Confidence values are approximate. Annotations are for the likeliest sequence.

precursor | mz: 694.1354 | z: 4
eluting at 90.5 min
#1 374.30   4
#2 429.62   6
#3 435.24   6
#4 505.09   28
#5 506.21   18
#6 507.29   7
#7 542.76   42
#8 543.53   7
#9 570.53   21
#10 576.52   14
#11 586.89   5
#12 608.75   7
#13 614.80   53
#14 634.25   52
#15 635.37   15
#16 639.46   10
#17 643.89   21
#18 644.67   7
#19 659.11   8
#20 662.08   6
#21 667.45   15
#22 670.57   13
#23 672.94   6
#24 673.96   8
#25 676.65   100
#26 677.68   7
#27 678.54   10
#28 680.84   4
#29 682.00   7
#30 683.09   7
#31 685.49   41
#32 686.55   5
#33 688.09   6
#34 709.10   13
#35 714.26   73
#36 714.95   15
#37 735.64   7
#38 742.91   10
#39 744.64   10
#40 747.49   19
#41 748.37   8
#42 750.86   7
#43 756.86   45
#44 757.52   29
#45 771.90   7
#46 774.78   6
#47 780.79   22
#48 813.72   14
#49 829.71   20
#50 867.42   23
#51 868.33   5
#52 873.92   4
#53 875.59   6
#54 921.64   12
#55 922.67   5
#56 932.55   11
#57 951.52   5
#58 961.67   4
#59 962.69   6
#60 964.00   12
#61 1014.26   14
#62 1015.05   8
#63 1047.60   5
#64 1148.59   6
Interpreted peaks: 374.30 (y6^2), 435.24 (y3), 542.76 (b9^3), 576.52 (b10^3), 586.89 (b5^2), 614.80 (b11^3), 634.25 (y5), 635.37 (y5 iso1), 643.89 (b6^2), 676.65 (b13^3), 714.26 (b14^3), 744.64 (y13^2), 747.49 (y6), 748.37 (y6 iso1), 756.86 (b8^2 or b15^3), 780.79 (b16^3), 813.72 (b9^2), 829.71 (b17^3), 867.42 (b18^3), 875.59 (y7), 921.64 (b11^2), 932.55 (y8), 962.69 (y17^2), 1014.26 (b13^2), 1047.60 (y9), 1148.59 (y10)
Candidate: [TMTpro]-K[TMTpro]IHNANPELTDGQIQAM[Oxidation]LR [very strong]
Chemical formula: C107[13C]14H203N31[15N]4O36S; Error: -2.8 ppm; Share of listed intensity explained: 61%; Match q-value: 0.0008; Protein: Acetyl-CoA carboxylase 1 (ACACA, Q13085); Organism: Homo sapiens; Order not fixed by the main ion series: K1-I2, H3-A5, P7-L9, Q15-A16

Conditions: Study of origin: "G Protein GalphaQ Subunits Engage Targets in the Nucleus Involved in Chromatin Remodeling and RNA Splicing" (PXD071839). Sample source (organism): Homo sapiens. Sample details: strain: HEK293A; material: cells; extract: streptavidin pulldown of biotinylated proteins; multiplexed conditions: Galphaq(Q209L)-TurboID, Galphaq(wild type)-TurboID, TurboID-CaaX control. Digestion of the proteins employed trypsin. Mass spectrometer: Orbitrap Fusion. Fragmentation method: CID. Fragment tolerance: 0.5 m/z.